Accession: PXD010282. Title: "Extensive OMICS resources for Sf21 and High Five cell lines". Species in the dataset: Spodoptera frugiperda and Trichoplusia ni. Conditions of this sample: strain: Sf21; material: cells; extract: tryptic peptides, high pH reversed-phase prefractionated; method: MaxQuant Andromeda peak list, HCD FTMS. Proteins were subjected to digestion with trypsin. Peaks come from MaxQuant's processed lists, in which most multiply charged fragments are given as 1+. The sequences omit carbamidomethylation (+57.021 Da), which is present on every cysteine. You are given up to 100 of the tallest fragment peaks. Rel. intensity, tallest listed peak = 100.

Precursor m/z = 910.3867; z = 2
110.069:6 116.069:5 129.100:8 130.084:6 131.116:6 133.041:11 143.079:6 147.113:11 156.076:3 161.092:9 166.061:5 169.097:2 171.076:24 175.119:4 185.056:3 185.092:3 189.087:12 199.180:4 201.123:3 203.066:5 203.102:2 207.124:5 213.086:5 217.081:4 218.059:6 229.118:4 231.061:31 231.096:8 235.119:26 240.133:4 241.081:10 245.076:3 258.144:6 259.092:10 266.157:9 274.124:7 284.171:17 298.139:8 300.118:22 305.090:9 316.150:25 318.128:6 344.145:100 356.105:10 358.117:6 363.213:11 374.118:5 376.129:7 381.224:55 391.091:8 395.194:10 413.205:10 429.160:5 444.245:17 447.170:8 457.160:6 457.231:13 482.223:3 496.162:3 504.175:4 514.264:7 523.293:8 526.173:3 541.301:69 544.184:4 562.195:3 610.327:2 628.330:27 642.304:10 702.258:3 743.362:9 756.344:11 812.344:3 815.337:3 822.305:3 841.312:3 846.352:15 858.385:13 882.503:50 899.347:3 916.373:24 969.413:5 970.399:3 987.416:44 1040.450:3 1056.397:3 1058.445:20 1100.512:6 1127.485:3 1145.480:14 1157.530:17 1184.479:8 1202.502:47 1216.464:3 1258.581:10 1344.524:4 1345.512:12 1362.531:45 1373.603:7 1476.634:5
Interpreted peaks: 147.113 is y1 +K | 444.245 is y4 +PAE | 541.301 is y5 +P | 628.330 is y6 +S | 743.362 is y7 +D | 858.385 is y8 +D | 987.416 is y9 +E | 1100.512 is y10 +L | 1157.530 is y11 +G | 1258.581 is y12 +T | 1373.603 is y13 +D | 189.087 is b2 +ST | 318.128 is b3 +E | 447.170 is b4 +E | 562.195 is b5 +D | 130.084 is y1-NH3 | 258.144 is y2-H2O | 523.293 is y5-H2O | 610.327 is y6-H2O | 969.413 is y9-H2O | 970.399 is y9-NH3 | 171.076 is b2-H2O | 300.118 is b3-H2O | 429.160 is b4-H2O | 544.184 is b5-H2O | 702.258 is b7-H2O | 815.337 is b8-H2O | 161.092 is a2 | 298.139 is internal PAE | 356.105 is internal EED-H2O | 374.118 is internal EED | 395.194 is internal PPAE
Assignment: STEEDTGLEDDSPPAEK (99%)
Monoisotopic mass: 1818.7643 Da
Cleavages seen: 13 of 16
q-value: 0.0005